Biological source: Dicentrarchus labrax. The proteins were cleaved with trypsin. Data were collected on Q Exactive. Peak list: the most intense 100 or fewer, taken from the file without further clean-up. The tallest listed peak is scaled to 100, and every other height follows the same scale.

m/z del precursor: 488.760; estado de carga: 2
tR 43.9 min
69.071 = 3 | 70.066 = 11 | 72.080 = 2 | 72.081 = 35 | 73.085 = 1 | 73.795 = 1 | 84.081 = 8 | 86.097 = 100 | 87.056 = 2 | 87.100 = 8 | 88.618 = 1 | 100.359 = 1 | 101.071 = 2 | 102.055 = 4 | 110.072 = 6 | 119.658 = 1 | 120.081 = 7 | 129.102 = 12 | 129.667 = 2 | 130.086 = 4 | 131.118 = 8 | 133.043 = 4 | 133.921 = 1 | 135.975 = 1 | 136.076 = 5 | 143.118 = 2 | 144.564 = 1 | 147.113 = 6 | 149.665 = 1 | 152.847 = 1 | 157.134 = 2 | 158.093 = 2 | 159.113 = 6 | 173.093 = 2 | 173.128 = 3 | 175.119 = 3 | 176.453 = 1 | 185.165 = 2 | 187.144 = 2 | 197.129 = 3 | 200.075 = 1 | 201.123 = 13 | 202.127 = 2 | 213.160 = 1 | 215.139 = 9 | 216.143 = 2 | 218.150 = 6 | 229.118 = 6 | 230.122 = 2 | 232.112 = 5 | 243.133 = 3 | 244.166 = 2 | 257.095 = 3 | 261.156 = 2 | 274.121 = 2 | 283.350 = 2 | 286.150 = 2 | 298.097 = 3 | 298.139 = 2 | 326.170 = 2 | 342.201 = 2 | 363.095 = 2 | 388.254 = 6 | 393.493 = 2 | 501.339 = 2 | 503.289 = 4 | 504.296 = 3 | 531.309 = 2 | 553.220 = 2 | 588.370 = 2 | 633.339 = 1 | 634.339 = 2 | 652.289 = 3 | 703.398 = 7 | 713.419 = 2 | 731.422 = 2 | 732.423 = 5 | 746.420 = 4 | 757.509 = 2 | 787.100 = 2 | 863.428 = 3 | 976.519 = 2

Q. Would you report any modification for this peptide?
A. Yes, list carbamidomethylation on C2.

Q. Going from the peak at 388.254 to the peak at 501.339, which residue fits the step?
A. A gap of 113.085 fits leucine or isoleucine (L/I), residue mass 113.084.

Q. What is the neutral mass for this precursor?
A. With 1.00728 as the proton mass, (m/z − 1.00728) × 2 = 975.505 Da.

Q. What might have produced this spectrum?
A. IC(cam)DSIGLAK (very high, 99%)

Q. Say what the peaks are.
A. 147.113 y1; 218.150 y2; 388.254 y4; 501.339 y5; 588.370 y6; 703.398 y7; 863.428 y8; 274.121 b2; 129.102 y1-H2O; 130.086 y1-NH3; 201.123 y2-NH3; 363.095 int C(cam)DS; 84.081 imm K-NH3; 86.097 imm L/I; 133.043 imm C(cam); 87.100 imm L/I 13C; 202.127 y2-NH3 13C

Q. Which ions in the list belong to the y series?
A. y1, y2, y4, y5, y6, y7 and y8.